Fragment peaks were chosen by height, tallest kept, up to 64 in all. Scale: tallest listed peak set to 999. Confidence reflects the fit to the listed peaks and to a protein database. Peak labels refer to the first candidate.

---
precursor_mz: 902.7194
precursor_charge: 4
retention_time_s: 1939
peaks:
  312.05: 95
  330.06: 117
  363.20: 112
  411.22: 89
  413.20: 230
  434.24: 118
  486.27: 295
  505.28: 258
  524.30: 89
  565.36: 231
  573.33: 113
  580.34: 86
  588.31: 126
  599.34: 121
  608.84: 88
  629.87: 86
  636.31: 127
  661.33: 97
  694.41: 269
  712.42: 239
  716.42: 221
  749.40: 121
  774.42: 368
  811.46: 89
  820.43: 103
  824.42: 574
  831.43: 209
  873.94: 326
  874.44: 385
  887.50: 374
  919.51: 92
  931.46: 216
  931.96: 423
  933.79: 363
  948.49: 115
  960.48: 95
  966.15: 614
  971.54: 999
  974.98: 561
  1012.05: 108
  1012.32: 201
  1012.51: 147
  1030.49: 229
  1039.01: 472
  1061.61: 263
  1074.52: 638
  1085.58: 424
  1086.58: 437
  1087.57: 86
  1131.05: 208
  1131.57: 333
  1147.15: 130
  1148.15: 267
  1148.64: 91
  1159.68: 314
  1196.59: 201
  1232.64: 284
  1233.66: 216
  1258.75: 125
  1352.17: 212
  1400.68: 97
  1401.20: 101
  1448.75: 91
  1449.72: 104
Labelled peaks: 363.20 = int PPPA; 411.22 = b4-H2O; 434.24 = int PPPAA; 486.27 = y4-NH3; 505.28 = int PPPAAA; 524.30 = b5-H2O; 599.34 = b6; 694.41 = b7-H2O; 712.42 = b7; 716.42 = y6; 824.42 = y16^2; 831.43 = y7; 873.94 = y17^2; 874.44 = y17^2 M+1; 931.46 = y18^2; 931.96 = y18^2 M+1; 933.79 = y28^3; 966.15 = y29^3; 974.98 = y19^2; 1030.49 = y20-NH3^2; 1039.01 = y20^2; 1074.52 = y21^2; 1131.05 = y22^2; 1196.59 = y23^2; 1448.75 = y13
Peptide: VLESIGLPPPAAAMLAQSDVGAAQGGLFDDGRQLSR
Conf.: high, 90%
Also possible: none
Modifications: none; Elemental formula: C156H255N45O51S; Calculated mass: 3606.8464 Da; Matched intensity: 49%; Source protein: Triphenylmethane reductase (TMR)-like protein (CCNA_03480, A0A0H3CDD8); Species: Caulobacter vibrioides; Precursor neutral mass: 3606.848 Da
Likely interfering peptide: TDPVPPRIAIVVSQFNPEVTDGLLK, charge 3, m/z 902.50; its peaks: 413.20 = b4; 971.54 = y9; 1085.58 = y10; 1159.68 = b11; 1258.75 = b12

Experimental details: The sample comes from Caulobacter vibrioides NA1000. Cells lysed by pressure disruption, TCA/acetone protein precipitation, Lys-C/trypsin digestion, SCX fractionation, Fe-IMAC phosphopeptide enrichment; nano-LC C18 reversed phase, Q Exactive data-dependent MS/MS, positive mode. Sample details: strain: NA1000; material: cells; genotype: wild type; time: exponential phase; medium: PYE; extract: SCX fraction, IMAC phosphopeptide enrichment. Digestion enzyme: trypsin. Fragmentation: HCD; instrument: Q Exactive.